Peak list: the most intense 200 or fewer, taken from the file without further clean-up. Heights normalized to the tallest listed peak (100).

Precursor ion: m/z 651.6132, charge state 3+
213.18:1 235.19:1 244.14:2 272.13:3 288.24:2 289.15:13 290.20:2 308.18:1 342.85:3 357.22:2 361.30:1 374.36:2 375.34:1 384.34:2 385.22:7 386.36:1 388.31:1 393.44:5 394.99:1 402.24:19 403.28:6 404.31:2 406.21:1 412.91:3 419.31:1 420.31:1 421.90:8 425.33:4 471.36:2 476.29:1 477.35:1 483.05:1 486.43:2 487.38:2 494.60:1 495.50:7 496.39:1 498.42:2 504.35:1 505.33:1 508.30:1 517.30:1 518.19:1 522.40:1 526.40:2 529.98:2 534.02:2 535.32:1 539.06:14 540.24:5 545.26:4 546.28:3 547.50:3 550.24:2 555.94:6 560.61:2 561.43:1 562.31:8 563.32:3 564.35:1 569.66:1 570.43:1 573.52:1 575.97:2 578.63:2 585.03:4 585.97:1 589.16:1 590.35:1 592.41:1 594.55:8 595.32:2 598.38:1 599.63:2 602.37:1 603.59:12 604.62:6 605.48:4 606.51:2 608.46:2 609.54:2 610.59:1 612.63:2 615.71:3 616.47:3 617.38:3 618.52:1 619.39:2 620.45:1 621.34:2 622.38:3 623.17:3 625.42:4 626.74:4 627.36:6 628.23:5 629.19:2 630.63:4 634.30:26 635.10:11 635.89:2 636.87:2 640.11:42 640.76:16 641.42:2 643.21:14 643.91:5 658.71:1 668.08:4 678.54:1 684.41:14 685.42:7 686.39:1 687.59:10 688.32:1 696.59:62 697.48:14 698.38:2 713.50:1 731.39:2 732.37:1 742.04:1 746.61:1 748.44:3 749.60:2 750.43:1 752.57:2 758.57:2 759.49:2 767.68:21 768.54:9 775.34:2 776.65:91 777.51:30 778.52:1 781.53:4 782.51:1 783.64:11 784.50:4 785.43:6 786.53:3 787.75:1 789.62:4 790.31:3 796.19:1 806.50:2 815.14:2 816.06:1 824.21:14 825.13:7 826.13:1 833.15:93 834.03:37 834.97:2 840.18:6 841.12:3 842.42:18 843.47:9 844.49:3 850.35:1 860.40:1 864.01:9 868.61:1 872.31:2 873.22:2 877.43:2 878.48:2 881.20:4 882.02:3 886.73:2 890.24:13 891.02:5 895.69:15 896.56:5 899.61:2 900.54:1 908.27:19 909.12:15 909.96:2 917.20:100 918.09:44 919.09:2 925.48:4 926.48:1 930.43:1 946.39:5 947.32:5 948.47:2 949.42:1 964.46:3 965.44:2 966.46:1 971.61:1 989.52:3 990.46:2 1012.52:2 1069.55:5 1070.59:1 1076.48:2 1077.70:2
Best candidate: C(+71.04)NLC(+57.02)GEESFGTGSDHLR
How sure: favoured
Precursor neutral mass: 1951.818 Da
Annotated peaks: 288.24 (y2) | 289.15 (b2) | 402.24 (b3) | 403.28 (b3 isotope) | 421.90 (y8(2+)) | 425.33 (y3) | 539.06 (y10(2+)) | 562.31 (b4) | 563.32 (b4 isotope) | 603.59 (y11(2+)) | 627.36 (y5) | 684.41 (y6) | 685.42 (y6 isotope) | 687.59 (y13-H2O(2+)) | 696.59 (y13(2+)) | 748.44 (b6) | 749.60 (b6 isotope) | 776.65 (y14(2+)) | 785.43 (y7) | 786.53 (y7 isotope) | 833.15 (y15(2+)) | 842.42 (y8) | 843.47 (y8 isotope) | 877.43 (b7) | 890.24 (y16(2+) or b16(2+)) | 964.46 (b8) | 965.44 (b8 isotope) | 989.52 (y9) | 990.46 (y9 isotope)

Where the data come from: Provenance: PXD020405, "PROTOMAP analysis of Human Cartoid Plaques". The sample under study is from Homo sapiens. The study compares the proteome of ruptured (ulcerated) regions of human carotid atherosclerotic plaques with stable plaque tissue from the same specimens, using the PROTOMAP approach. Sample details: material: carotid atherosclerotic plaque tissue; clinical group: carotid atherosclerosis; method: SDS-PAGE in-gel tryptic digest, label-free LC-MS/MS; fraction: gel band 9. Peptides were generated by digestion with trypsin. Note that fragmentation was by CID. The fragment scans are low resolution (about ±0.5 m/z).